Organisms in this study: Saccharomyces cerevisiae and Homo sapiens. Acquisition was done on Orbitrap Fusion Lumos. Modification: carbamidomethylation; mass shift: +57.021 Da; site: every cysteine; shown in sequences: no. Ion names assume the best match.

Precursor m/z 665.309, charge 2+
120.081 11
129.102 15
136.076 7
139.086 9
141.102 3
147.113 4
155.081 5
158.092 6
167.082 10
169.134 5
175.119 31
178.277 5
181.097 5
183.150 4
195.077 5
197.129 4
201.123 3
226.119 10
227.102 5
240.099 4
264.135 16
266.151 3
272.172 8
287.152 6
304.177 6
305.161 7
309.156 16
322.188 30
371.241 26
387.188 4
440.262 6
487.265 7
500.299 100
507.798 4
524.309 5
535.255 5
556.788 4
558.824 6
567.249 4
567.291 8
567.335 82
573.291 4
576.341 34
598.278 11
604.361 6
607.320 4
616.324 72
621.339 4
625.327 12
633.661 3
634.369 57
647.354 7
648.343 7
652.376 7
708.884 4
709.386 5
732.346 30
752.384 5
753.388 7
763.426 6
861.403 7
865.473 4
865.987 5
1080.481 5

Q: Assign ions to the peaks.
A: 120.081: immonium F | 158.092: y1-NH3 | 169.134: internal-PV-CO | 175.119: y1 | 197.129: internal-PV | 287.152: b2-NH3 | 304.177: b2 | 371.241: y3 | 440.262: y4-H3PO4 | 500.299: b4-H3PO4 | 598.278: b4 | 616.324: parent-H3PO4 2+ | 634.369: y6-H3PO4 | 732.346: y6 | 861.403: b7-H3PO4

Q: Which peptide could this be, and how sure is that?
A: FRLT(ph)PPS(ph)PVR
ID confidence: secure, 99%
Alternative assignments: none found

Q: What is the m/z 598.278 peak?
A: The identity of the m/z 598.278 peak is b4: the first 4 residues (FRLT), charge 1+.

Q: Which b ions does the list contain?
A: b2 and b4.

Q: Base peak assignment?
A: The identity of the m/z 500.299 peak is b4-H3PO4: the first 4 residues (FRLT), charge 1+ after loss of phosphoric acid.

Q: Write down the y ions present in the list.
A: y1, y3 and y6.